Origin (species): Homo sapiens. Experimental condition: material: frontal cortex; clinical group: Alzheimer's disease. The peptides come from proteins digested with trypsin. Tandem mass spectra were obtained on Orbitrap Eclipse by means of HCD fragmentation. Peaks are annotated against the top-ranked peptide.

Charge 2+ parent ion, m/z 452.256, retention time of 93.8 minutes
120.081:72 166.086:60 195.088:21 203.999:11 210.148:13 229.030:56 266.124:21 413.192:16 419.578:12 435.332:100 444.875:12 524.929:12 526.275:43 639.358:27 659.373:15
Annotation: 166.086 y1 +F, 195.088 b2 +GH, 266.124 b3 +A, 413.192 b4 +F, 526.275 b5 +I, 639.358 b6 +L, 120.081 immonium F
Likeliest peptide: GHAFILVF - secure
Mods: none; Molecular formula: C46H66N10O9; Matched intensity: 53%; Backbone bonds with an ion: 6 of 7; Protein: GTP-binding protein Di-Ras1 (DIRAS1, O95057); Precursor neutral mass: 902.497 Da; Order not shown by the fragments: G1-H2